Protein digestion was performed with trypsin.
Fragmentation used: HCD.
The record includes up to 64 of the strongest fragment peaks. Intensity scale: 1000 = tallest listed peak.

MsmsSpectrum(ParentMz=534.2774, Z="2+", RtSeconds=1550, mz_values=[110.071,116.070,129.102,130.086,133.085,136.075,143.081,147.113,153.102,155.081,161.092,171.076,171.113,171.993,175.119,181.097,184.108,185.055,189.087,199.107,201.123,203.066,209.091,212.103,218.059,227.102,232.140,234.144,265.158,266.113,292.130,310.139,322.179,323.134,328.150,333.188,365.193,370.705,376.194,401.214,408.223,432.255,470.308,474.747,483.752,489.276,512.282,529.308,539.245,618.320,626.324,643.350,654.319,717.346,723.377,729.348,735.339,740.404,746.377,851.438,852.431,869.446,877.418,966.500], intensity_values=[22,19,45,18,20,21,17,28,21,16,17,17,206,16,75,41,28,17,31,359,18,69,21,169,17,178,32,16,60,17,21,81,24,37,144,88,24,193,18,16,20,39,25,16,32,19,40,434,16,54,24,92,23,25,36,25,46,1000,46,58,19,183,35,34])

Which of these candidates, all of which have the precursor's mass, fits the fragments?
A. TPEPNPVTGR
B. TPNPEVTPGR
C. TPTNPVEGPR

Best fit: A

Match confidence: 0.99
Fragment assignments: 171.11 a2, 175.12 y1, 181.10 b2-H2O, 184.11 int. PN-CO, 199.11 b2, 201.12 int. VT, 209.09 int. PE-H2O, 212.10 int. PN, 227.10 int. PE, 232.14 y2, 265.16 y5 2+, 310.14 b3-H2O, 322.18 y6 2+, 328.15 b3, 333.19 y3, 370.71 y7 2+, 408.22 int. PNPV, 432.26 y4, 474.75 y9-H2O 2+, 483.75 y9 2+, 512.28 y5-NH3, 529.31 y5, 539.25 b5, 626.32 y6-NH3, 643.35 y6, 723.38 y7-NH3, 740.40 y7, 851.44 y8-H2O, 869.45 y8, 966.50 y9